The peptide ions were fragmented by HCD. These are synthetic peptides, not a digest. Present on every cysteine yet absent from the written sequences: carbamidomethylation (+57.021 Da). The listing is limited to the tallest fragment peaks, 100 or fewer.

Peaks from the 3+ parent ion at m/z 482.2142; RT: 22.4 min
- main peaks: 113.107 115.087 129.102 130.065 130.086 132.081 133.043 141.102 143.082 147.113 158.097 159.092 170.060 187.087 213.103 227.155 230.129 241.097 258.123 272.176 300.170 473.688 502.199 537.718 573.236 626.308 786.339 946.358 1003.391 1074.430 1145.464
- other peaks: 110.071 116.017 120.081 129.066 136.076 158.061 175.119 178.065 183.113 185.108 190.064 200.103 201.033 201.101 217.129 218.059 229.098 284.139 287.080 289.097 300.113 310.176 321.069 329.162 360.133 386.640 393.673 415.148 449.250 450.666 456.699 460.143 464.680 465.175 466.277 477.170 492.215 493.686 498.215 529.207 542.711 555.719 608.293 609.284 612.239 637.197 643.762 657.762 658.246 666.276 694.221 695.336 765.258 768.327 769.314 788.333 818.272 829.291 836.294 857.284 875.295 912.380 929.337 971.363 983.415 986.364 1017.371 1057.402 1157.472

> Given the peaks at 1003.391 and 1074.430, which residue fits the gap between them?
They sit 71.039 apart, and that matches alanine (A) (residue mass 71.037).

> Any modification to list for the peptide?
No, nothing to report.

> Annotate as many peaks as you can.
147.113 (y1 +K) | 310.176 (y2 +Y) | 466.277 (y3 +R) | 626.308 (y4 +C) | 786.339 (y5 +C) | 393.673 (y5(2+)) | 473.688 (y6(2+) +C) | 1003.391 (y7 +G) | 502.199 (y7(2+)) | 1074.430 (y8 +A) | 537.718 (y8(2+)) | 1145.464 (y9 +A) | 573.236 (y9(2+)) | 666.276 (y10(2+) +W) | 300.170 (b2 +IW) | 129.102 (y1-18) | 130.086 (y1-17) | 449.250 (y3-17) | 608.293 (y4-18) | 609.284 (y4-17) | 769.314 (y5-17) | 929.337 (y6-17) | 465.175 (y6-17(2+)) | 986.364 (y7-17) | 493.686 (y7-17(2+)) | 1057.402 (y8-17) | 529.207 (y8-17(2+)) | 657.762 (y10-17(2+)) | 272.176 (a2) | 115.087 (internal-AA-28) | 129.066 (internal-AG) | 143.082 (internal-AA) | 190.064 (internal-GC-28) | 200.103 (internal-AAG) | 218.059 (internal-GC) | 230.129 (internal-WA-28) | 258.123 (internal-WA) | 289.097 (internal-AGC) | 321.069 (internal-CC) | 329.162 (internal-WAA) | 360.133 (internal-AAGC) | 477.170 (internal-CCR) | 637.197 (internal-CCCR) | 133.043 (immonium C(cam)) | 136.076 (immonium Y) | 159.092 (immonium W)

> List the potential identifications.
IWAAGCCCRYK
Match confidence: 0.99
Close rivals: n/a